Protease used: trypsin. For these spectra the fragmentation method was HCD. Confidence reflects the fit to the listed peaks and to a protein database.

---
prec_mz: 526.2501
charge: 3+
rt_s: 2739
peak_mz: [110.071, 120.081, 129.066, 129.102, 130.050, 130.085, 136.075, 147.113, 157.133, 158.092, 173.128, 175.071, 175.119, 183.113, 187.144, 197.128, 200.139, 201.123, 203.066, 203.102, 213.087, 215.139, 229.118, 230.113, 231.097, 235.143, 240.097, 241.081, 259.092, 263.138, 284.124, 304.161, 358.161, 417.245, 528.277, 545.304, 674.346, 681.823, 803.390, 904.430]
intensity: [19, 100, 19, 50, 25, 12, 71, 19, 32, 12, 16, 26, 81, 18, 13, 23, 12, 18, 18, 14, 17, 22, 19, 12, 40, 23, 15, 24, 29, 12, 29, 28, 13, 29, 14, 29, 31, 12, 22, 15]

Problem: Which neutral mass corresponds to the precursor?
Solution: 1575.728 Da, from (m/z − 1.00728) × 3.

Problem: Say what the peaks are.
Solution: 175.119 y1+ +R; 304.161 y2+ +E; 417.245 y3+ +L; 545.304 y4+ +Q; 674.346 y5+ +E; 803.390 y6+ +E; 904.430 y7+ +T; 203.066 b2+ +DS; 158.092 y1-NH3+; 528.277 y4-NH3+; 284.124 b3-H2O+; 175.071 a2+; 358.161 internal VEE

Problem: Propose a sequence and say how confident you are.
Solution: DSVEEITEEQLER
Estimated probability: 0.99